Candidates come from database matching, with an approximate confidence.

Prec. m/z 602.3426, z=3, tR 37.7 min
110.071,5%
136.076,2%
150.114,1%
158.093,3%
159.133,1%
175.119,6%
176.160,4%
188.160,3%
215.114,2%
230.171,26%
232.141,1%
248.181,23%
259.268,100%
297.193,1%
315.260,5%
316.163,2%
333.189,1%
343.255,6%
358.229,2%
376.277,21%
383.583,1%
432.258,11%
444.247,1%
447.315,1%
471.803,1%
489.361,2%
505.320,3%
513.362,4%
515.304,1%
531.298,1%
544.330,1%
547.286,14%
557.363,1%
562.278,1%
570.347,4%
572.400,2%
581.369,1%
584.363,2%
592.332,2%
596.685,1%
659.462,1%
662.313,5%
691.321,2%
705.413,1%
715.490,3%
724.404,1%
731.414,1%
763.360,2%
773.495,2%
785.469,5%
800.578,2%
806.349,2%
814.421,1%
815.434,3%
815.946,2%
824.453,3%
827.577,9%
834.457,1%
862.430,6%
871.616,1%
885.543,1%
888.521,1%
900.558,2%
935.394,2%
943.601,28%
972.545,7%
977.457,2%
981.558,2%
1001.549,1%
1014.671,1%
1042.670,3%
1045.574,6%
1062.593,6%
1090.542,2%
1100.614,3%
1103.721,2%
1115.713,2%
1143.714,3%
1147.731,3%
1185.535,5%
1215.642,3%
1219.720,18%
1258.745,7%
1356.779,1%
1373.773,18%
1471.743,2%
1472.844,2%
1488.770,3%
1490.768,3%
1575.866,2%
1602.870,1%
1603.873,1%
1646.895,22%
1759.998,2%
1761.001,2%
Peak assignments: y1-NH3+ at 158.09, y1+ at 175.12, y2-NH3+ at 215.11, tag ion at 230.17, y2+ at 232.14, y3-NH3+ at 316.16, y3+ at 333.19, b1+ at 358.23, y4+ at 432.26, y5+ at 547.29, y6+ at 662.31, b2+ at 715.49, y11++ at 724.40, y7+ at 763.36, a3+ at 800.58, y8+ at 862.43, b4+ at 943.60, y9+ at 977.46, a5+ at 1014.67, b5+ at 1042.67, y10+ at 1090.54, b6+ at 1143.71, b7+ at 1258.75, b8+ at 1373.77, b9+ at 1472.84
Match: (tmt)-QK(tmt)LDVTN(deam)DVTGR
Conf.: 99%
Modifications: a TMT 6/10/11-plex tag on the N-terminus, a TMT 6/10/11-plex tag on K2 and deamidation on N7 | Chemical formula: C71[13C]8H135N19[15N]2O26 | Theoretical neutral mass: 1804.0096 Da | Intensity explained: 31% | From protein: Uncharacterized protein YusG (yusG, O32173) | Protein positions: 6-17 | Taxon: Bacillus subtilis | Observed mass: 1804.006 Da | Order not shown by the fragments: none

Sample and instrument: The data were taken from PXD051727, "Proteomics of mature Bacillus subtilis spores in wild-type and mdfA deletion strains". The sample was obtained from Bacillus subtilis PY79. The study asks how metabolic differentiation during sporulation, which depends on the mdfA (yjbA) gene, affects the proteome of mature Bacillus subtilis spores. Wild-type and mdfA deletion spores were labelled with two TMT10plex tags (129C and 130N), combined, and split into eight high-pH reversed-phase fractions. Conditions of this sample: strain: PY79; material: mature spores; extract: high pH reversed-phase peptide fraction; fraction: 3. The proteins had been digested by trypsin. Run on Orbitrap Fusion.